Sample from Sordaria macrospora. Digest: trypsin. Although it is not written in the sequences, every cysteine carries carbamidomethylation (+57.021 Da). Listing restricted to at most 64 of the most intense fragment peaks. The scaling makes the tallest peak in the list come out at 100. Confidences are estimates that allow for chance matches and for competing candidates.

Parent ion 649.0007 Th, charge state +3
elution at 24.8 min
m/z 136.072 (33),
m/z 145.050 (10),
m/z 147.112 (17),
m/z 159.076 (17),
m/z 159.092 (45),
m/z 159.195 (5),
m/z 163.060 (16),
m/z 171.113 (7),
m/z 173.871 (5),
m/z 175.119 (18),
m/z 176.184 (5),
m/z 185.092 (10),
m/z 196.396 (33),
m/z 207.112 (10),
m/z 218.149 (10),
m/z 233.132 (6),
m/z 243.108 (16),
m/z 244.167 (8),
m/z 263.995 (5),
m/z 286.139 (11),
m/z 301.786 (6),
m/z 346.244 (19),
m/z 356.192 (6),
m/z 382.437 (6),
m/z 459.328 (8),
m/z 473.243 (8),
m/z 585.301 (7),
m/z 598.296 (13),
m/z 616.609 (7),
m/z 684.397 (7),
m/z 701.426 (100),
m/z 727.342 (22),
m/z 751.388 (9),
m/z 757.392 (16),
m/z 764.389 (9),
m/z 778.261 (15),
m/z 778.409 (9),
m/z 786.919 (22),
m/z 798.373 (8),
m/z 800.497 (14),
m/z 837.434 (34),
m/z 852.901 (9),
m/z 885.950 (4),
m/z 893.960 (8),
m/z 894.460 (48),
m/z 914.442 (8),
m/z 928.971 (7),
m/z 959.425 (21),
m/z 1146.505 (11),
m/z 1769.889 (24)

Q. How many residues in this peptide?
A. 17 residues long.

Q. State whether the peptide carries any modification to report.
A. No, there is none to report.

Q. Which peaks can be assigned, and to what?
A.
  701.426 y_6+
  159.092 imm W
  1769.889 y_15-NH3+
  346.244 y_3+
  159.076 b_2+
  147.112 y_1+
  800.497 y_7+
  218.149 y_2+
  459.328 y_4+
  893.960 y_15++
  684.397 y_6-NH3+
  928.971 y_16-NH3++
  356.192 int NQL

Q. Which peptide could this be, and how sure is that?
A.
- ASNTAERDNWVNQLKAK - 99%

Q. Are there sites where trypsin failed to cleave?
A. Yes: after R7 and K15 (2 in all).

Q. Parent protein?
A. PH domain-containing protein (SMACR_00211, A0A8S9A1B3), residues 187 to 203.

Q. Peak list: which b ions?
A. b2.